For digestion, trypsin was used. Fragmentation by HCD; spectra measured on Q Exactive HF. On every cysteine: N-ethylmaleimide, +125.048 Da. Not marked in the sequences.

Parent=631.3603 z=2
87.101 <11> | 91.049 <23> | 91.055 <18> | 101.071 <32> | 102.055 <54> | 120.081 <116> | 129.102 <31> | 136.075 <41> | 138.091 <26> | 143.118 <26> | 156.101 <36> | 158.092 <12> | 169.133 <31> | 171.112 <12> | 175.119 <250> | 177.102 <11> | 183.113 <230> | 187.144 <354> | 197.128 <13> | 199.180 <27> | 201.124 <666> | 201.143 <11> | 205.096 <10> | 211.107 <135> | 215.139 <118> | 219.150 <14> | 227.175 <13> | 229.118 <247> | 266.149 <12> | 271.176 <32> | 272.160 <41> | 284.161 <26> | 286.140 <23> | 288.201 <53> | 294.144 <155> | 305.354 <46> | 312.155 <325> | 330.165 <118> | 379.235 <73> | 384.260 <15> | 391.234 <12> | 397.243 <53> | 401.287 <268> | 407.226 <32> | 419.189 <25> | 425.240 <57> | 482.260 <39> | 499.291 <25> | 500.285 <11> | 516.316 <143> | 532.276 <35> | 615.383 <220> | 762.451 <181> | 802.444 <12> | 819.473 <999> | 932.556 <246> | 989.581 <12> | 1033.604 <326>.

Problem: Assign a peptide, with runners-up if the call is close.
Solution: EVTLGFVDLLR
Probability: 0.99

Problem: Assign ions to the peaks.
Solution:
* 819.473 = y7
* 201.124 = a2
* 187.144 = internal-TL-CO
* 1033.604 = y9
* 312.155 = b3-H2O
* 401.287 = y3
* 175.119 = y1
* 229.118 = b2
* 932.556 = y8
* 615.383 = y5
* 762.451 = y6
* 516.316 = y4
* 211.107 = b2-H2O
* 330.165 = b3
* 215.139 = internal-TL
* 120.081 = imm. F
* 425.240 = b4-H2O
* 102.055 = a1
* 288.201 = y2
* 272.160 = internal-TLG
* 482.260 = b5-H2O
* 271.176 = y2-NH3
* 199.180 = internal-LL-CO
* 143.118 = internal-LG-CO
* 499.291 = y4-NH3
* 384.260 = y3-NH3
* 197.128 = internal-TL-H2O
* 227.175 = internal-LL
* 158.092 = y1-NH3
* 171.112 = internal-LG
* 802.444 = y7-NH3
* 177.102 = internal-GF-CO
* 205.096 = internal-GF

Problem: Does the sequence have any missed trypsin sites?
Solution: There are none.

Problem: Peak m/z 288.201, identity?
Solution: That peak, m/z 288.201, is y2: the last 2 residues (LR), charge 1+.

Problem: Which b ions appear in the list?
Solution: b2 and b3.